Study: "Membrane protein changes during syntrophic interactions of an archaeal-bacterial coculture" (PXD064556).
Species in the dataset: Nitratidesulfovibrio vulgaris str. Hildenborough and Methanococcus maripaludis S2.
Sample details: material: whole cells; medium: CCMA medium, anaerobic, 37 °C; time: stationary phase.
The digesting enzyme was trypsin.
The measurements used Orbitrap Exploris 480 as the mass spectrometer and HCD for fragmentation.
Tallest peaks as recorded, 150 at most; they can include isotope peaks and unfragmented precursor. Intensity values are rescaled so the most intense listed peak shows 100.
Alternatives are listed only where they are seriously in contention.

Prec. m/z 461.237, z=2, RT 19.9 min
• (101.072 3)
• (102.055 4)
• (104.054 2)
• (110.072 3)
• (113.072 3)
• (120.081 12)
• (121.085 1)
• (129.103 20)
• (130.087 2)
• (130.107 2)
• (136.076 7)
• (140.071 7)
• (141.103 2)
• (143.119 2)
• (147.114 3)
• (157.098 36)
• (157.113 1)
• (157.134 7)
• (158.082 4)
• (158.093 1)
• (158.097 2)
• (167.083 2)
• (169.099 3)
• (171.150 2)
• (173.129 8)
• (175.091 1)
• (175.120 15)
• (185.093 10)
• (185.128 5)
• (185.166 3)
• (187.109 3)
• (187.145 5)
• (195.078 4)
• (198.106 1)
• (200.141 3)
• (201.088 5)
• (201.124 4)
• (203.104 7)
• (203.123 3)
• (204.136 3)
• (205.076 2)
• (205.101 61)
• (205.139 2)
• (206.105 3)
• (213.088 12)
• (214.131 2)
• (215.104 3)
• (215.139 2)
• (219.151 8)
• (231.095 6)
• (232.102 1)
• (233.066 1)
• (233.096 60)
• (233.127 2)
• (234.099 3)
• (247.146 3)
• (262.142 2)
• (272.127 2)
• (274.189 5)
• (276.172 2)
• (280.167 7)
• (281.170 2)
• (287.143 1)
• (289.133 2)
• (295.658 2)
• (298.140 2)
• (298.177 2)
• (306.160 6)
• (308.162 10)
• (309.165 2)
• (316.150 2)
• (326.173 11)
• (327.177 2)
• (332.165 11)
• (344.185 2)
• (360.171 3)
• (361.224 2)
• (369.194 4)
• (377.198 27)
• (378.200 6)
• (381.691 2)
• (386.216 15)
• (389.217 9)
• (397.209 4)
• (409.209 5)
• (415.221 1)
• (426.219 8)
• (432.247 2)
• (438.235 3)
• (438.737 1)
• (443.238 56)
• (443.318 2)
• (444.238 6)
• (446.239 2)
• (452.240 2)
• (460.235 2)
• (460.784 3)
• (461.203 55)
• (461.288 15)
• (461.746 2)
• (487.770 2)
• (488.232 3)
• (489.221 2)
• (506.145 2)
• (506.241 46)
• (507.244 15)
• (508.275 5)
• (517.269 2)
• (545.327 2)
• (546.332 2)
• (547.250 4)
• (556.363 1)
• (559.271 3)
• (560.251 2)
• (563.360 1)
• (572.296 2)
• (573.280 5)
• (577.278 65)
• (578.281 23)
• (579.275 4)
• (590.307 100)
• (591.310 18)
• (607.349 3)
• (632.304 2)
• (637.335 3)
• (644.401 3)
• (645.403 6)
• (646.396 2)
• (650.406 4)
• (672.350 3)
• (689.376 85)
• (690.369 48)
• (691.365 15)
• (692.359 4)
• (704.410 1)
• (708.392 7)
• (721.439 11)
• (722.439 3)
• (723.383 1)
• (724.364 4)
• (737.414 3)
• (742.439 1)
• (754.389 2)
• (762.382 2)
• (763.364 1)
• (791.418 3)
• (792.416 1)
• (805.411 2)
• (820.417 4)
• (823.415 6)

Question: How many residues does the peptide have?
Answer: Number of residues: 9.

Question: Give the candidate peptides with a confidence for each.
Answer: TMVFGPGGR [99%]

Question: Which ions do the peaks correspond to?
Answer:
104.054 imm M
120.081 imm F
121.085 imm F isotope
158.093 y1-NH3+
175.120 y1+
205.101 a2+
206.105 a2+ isotope
214.131 y2-H2O+
219.151 internal VF-CO
233.096 b2+
234.099 b2+ isotope
247.146 internal VF
287.143 y6-NH3++
295.658 y6++
332.165 b3+
369.194 y4-NH3+
386.216 y4+
443.238 y5+
444.238 y5+ isotope
573.280 y6-NH3+
590.307 y6+
591.310 y6+ isotope
672.350 y7-NH3+
689.376 y7+
820.417 y8+
Likely co-fragmented peptide: ETLAEAMR, charge 2, m/z 460.73; its peaks: y2+ 306.160, b3+ 344.185, y3+ 377.198, b4+ 415.221, y4+ 506.241, y5+ 577.278